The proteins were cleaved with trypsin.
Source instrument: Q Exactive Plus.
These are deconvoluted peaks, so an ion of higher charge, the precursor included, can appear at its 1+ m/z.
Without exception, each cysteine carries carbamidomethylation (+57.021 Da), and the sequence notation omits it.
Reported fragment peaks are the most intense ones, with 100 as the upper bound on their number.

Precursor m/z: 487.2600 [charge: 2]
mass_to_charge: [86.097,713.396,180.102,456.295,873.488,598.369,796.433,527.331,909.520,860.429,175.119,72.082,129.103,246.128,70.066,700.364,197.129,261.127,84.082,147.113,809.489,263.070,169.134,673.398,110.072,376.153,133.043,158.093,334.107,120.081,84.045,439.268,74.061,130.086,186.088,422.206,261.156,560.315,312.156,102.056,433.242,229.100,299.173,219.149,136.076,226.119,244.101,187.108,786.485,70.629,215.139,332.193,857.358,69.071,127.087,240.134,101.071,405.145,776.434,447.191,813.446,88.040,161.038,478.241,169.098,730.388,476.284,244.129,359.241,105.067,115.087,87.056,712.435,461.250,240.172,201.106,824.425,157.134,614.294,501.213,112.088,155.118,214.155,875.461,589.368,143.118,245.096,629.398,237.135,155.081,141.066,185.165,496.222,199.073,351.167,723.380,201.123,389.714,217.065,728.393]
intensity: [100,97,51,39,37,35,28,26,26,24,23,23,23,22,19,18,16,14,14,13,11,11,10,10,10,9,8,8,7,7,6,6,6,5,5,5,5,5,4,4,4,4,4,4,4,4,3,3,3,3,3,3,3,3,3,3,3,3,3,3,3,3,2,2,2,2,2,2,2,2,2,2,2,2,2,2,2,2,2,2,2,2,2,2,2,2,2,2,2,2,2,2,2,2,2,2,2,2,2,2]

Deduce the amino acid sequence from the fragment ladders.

Charge 2+ and m/z 487.2600 put the neutral mass of the precursor at 972.505 Da.

Beginning at water plus a proton (19.018), read the y ions from the C-terminus:
y1 175.119: +156.101 = R
y3 359.241: +184.122 = possibly A + L/I (order not shown)
y4 456.295: +97.054 = P
y5 527.331: +71.036 = A
y6 598.369: +71.038 = A
y7 713.396: +115.027 = D
y8 860.429: +147.033 = M(+15.99)
Between the last y ion and the whole peptide (MH+): 113.08 = L/I

b-ion ladder, read starting at the N-terminus, from a single proton (1.007):
b2 261.127: +260.120 = possibly L/I + M(+15.99), or P + Y (order not shown)
b3 376.153: +115.026 = D
b4 447.191: +71.038 = A

Partial sequence: LM(ox)DAAP(184.122 Da)R. L stands for leucine or isoleucine, which have the same mass.

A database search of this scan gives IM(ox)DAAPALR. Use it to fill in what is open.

AL accounts for the 184.122 gap (calc. 184.121).
Total: 972.506 Da calculated, 972.505 Da from the precursor.

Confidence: near certain, 99%
Peak assignments:
m/z 86.097: Imm-L/I
m/z 713.396: y7
m/z 456.295: y4
m/z 598.369: y6
m/z 796.433: y8-CH4SO
m/z 527.331: y5
m/z 860.429: y8
m/z 175.119: y1
m/z 70.066: Imm-P
m/z 197.129: b2-CH4SO
m/z 261.127: b2
m/z 263.070: internal-M(ox)D
m/z 376.153: b3
m/z 158.093: y1-NH3
m/z 334.107: internal-M(ox)DA
m/z 439.268: y4-NH3
m/z 422.206: y8-NH3²⁺
m/z 312.156: b3-CH4SO
m/z 240.134: internal-AAP
m/z 405.145: internal-M(ox)DAA
m/z 447.191: b4
m/z 88.040: Imm-D
m/z 169.098: internal-AP
m/z 359.241: y3
m/z 112.088: Imm-R-NH3